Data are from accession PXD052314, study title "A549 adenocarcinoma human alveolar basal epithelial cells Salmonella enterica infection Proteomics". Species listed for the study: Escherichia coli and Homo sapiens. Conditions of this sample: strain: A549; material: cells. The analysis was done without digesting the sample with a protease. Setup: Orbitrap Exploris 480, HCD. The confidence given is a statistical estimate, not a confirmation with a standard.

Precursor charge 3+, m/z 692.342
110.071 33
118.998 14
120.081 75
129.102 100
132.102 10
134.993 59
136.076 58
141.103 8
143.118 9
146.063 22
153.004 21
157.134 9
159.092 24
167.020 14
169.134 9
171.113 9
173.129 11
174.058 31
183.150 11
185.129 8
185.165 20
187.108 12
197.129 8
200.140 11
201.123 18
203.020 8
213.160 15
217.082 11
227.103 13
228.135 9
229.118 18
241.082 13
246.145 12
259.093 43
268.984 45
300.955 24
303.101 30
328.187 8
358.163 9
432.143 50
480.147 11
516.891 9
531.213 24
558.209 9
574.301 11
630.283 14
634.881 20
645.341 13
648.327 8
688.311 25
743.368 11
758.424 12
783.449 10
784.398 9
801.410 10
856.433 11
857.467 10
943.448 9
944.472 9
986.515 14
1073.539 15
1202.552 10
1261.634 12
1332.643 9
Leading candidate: (+42.01)-MEEVVIAGMSGKLPESENL
Est. probability: 0.99
PTMs: acetylation on the N-terminus | Formula: C88H147N21O32S2 | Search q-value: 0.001 | Precursor neutral mass: 2074.004 Da
Assignments:
ion	m/z
b3	432.143
b1	174.058
b2	303.101
y6	688.311
b4	531.213
a1	146.063
y2-17	229.118
y10	1073.539
y9	986.515
b5	630.283
y12	1261.634
y2	246.145
b6	743.368
y7	801.410
y1	132.102
y3-17	358.163
y2-18	228.135
y13	1332.643
int. EVV	328.187